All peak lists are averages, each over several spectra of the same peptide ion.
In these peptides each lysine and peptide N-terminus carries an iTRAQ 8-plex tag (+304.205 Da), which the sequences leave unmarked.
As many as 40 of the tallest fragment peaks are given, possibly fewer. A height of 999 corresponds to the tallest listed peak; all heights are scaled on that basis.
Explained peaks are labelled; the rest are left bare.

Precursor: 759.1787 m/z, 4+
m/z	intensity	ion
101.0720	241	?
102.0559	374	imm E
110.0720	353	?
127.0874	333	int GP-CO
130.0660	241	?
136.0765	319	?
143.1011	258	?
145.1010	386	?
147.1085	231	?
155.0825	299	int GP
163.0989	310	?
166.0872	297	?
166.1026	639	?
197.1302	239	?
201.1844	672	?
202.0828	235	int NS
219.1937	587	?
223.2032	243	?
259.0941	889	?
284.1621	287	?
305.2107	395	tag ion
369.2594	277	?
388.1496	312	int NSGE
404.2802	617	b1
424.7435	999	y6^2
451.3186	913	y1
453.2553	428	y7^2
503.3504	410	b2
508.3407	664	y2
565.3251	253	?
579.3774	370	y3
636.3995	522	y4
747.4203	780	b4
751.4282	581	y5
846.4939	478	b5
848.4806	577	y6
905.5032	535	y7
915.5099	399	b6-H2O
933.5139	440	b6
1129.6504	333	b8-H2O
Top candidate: VVEDVSLTVNSGEIVGLLGPN(deam)GAGK (99%)
Mods: deamidation on N21
Chemical formula: C119[13C]14H225N33[15N]2O44
Share of listed intensity explained: 62%
Backbone bonds with an ion: 12 of 24
Residues the ladder does not order: E3-D4, L7-L18

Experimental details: The specimen is from Escherichia coli. MS/MS fragmentation: HCD.